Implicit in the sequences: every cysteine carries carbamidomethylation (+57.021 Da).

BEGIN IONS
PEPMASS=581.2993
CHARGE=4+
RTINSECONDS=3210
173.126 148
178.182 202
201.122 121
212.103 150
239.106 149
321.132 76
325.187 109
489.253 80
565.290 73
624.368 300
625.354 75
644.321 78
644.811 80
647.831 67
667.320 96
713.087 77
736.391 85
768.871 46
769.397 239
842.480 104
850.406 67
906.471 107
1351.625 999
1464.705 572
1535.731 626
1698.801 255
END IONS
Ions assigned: 173.126 -> a2, 201.122 -> b2, 212.103 -> internal PN, 325.187 -> internal PNI, 624.368 -> b6, 768.871 -> b14-NH3 2+, 769.397 -> y7, 1351.625 -> y12, 1464.705 -> y13, 1535.731 -> y14, 1698.801 -> y15
Proposed sequence: TVVPNIYAIGDCIHGPM[+15.9949]LAHK
Estimated confidence: 85%
Not ruled out: none
Mods: oxidation on M17
Precursor error: +0.9 ppm
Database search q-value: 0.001
Cleavage: one end was not made by the enzyme
Residues the ladder does not order: T1-V2, V3-I6, G10-H14, G15-K21

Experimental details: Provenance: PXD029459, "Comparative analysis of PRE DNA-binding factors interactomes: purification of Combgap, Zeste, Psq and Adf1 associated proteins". Sample organism: Drosophila melanogaster. Recorded for this sample: strain: S2 cells; material: nuclear extract; extract: immunoprecipitation eluate. Protein cleavage by trypsin. The measurements were made on Orbitrap Fusion Lumos.